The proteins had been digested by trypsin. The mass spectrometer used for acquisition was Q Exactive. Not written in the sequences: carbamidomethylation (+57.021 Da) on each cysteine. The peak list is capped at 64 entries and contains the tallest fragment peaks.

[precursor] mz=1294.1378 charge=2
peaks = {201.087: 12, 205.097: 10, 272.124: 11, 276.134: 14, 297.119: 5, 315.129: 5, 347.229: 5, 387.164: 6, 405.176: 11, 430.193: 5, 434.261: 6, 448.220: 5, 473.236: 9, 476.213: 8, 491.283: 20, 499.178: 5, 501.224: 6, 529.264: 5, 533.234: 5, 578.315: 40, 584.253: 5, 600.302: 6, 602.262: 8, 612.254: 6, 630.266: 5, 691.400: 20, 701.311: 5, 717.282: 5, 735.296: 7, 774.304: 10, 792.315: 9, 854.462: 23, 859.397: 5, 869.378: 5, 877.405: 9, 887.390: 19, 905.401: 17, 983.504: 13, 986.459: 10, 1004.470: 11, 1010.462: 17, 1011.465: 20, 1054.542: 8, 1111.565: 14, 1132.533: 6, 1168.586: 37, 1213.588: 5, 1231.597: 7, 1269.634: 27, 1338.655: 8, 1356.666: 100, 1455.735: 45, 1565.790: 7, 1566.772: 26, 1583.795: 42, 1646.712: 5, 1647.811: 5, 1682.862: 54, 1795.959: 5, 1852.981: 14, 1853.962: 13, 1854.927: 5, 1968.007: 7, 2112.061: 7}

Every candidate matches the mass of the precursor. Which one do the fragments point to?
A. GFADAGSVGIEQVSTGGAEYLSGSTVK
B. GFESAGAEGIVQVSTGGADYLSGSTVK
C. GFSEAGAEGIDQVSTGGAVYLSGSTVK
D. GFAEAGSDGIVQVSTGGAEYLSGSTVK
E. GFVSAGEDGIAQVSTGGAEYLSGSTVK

GFAEAGSDGIVQVSTGGAEYLSGSTVK (D). Matches among the b and y ions: 19 for A, 8 for B, 8 for C, 30 for D and 18 for E.

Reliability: fairly confident, 90%
Peaks accounted for: 201.09 -> internal-AE | 205.10 -> b2+ | 272.12 -> internal-AEA | 276.13 -> b3+ | 315.13 -> internal-GGAE | 347.23 -> y3+ | 387.16 -> b4-H2O+ | 405.18 -> b4+ | 434.26 -> y4+ | 448.22 -> a5+ | 476.21 -> b5+ | 491.28 -> y5+ | 533.23 -> b6+ | 578.32 -> y6+ | 602.26 -> b7-H2O+ | 691.40 -> y7+ | 717.28 -> b8-H2O+ | 735.30 -> b8+ | 774.30 -> b9-H2O+ | 792.32 -> b9+ | 854.46 -> y8+ | 877.41 -> a10+ | 887.39 -> b10-H2O+ | 905.40 -> b10+ | 983.50 -> y9+ | 986.46 -> b11-H2O+ | 1004.47 -> b11+ | 1054.54 -> y10+ | 1111.57 -> y11+ | 1132.53 -> b12+ | 1168.59 -> y12+ | 1213.59 -> b13-H2O+ | 1231.60 -> b13+ | 1269.63 -> y13+ | 1338.66 -> y14-H2O+ | 1356.67 -> y14+ | 1455.74 -> y15+ | 1565.79 -> y16-H2O+ | 1566.77 -> y16-NH3+ | 1583.80 -> y16+ | 1682.86 -> y17+ | 1795.96 -> y18+ | 1852.98 -> y19+ | 1968.01 -> y20+ | 2112.06 -> y22+